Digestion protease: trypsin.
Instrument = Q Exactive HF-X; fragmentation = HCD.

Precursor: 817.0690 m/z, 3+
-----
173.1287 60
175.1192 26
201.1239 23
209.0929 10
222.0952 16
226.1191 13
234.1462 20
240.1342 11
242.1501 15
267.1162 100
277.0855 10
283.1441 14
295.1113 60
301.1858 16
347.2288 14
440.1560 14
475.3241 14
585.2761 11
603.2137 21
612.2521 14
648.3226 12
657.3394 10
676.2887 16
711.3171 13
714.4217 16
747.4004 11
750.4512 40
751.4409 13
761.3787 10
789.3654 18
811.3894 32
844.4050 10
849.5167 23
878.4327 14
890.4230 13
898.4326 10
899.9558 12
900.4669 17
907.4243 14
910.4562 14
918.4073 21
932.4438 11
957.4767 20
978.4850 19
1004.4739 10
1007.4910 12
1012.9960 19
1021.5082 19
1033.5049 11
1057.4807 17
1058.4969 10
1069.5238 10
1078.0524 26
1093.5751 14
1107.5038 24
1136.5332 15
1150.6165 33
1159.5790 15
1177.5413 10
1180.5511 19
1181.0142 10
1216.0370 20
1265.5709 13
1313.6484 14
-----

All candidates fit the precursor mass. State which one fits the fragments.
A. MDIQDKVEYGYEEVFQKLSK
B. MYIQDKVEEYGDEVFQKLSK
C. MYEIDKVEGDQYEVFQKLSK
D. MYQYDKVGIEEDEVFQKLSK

B - MYIQDKVEEYGDEVFQKLSK.

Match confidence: confident
Annotated peaks: 234.1462 y2+, 347.2288 y3+, 475.3241 y4+, 750.4512 y6+, 849.5167 y7+, 1093.5751 y9+, 1150.6165 y10+, 657.3394 y11++, 899.9558 y15++, 957.4767 y16++, 1021.5082 y17++, 1078.0524 y18++, 1159.5790 y19++, 295.1113 b2+, 878.4327 b7+, 1007.4910 b8+, 1136.5332 b9+, 1012.9960 y17-NH3++, 1069.5238 y18-NH3++, 761.3787 b6-H2O+, 267.1162 a2+, 811.3894 prec-NH3+++, 173.1287 LS-CO internal, 201.1239 LS internal, 242.1501 IQ internal